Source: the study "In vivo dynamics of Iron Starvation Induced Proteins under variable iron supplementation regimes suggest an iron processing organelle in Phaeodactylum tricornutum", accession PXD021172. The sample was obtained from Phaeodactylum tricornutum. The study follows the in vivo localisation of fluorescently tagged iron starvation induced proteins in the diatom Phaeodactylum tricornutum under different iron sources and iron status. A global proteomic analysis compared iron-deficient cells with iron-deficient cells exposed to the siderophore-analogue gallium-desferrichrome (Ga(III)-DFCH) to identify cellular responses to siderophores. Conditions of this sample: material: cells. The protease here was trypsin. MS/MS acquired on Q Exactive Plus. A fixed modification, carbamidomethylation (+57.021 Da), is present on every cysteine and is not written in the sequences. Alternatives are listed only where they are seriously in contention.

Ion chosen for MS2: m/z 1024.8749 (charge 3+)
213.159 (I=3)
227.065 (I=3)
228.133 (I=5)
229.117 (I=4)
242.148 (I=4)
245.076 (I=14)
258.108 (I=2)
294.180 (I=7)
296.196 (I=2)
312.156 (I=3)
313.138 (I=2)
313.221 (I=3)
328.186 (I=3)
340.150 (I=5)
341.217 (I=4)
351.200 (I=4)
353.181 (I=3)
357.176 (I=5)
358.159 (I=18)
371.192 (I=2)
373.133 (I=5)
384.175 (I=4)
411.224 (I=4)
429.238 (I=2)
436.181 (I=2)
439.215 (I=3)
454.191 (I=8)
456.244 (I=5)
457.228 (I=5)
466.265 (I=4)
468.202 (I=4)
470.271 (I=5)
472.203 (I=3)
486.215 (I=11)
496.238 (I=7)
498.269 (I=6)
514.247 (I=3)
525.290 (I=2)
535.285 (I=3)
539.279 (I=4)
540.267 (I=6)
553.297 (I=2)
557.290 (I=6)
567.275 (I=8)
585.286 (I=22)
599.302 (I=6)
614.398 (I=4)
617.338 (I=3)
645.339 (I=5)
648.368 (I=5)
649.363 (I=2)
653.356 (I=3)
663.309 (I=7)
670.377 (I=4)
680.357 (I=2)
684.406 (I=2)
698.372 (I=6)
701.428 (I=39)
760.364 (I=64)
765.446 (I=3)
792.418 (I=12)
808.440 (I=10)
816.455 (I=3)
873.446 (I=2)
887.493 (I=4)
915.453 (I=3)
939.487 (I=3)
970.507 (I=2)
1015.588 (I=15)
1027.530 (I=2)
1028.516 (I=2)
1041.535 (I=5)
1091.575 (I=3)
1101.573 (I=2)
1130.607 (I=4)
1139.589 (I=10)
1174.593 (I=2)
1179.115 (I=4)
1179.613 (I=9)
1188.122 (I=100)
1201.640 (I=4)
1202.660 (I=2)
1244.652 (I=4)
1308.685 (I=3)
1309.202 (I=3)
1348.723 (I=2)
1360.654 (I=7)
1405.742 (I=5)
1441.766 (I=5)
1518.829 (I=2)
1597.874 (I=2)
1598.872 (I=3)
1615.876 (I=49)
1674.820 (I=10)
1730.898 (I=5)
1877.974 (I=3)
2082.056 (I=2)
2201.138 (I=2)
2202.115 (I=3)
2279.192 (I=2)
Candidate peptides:
1. EDLVGAIPPVGFFDPLGFADKADSPTLKR (prob. 0.99)
Formula: C142H218N34O42
Error: +2.0 ppm
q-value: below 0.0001
Source protein: Uncharacterized protein (PTTT1_LOCUS39300, A0A8J9SEX7)
Position in protein: 2-30
Taxon: Phaeodactylum tricornutum
Precursor neutral mass: 3071.603 Da
Residues whose order the peaks leave open: E1-D2, P9-V10, G11-F12, P25-R29
Peaks accounted for: 1188.122 y22++, 1615.876 y15+, 701.428 y6+, 585.286 b6+, 358.159 b3+, 1015.588 y9+, 245.076 b2+, 1139.589 y21++, 808.440 y15++, 1179.613 y22-NH3++, 567.275 b6-H2O+, 663.309 int(PVGFFD), 496.238 b5-H2O+, 294.180 int(PPV), 698.372 b7+, 557.290 y10-NH3++, 498.269 int(PPVGF), 1405.742 y13+, 1730.898 y16+, 1041.535 y19++, 228.133 int(VGA), 457.228 b4+, 645.339 int(PPVGFF), 340.150 b3-H2O+, 887.493 y8+, 229.117 int(DL), 614.398 y5+, 1130.607 y10+, 1179.115 y22-H2O++, 1201.640 y11+, 1244.652 y23++, 242.148 int(GAI), 670.377 a7+, 341.217 int(LVGA), 351.200 int(PPVG), 213.159 int(LV), 439.215 b4-H2O+, 514.247 b5+, 328.186 int(DLV), 939.487 y17++, 816.455 y7+, 1877.974 y17+, 1598.872 y15-H2O+ isotope, 1308.685 y25++, 227.065 b2-H2O+, 1518.829 y14+, 680.357 b7-H2O+, 1348.723 y12+, 2082.056 y19+, 684.406 y6-NH3+, 1597.874 y15-H2O+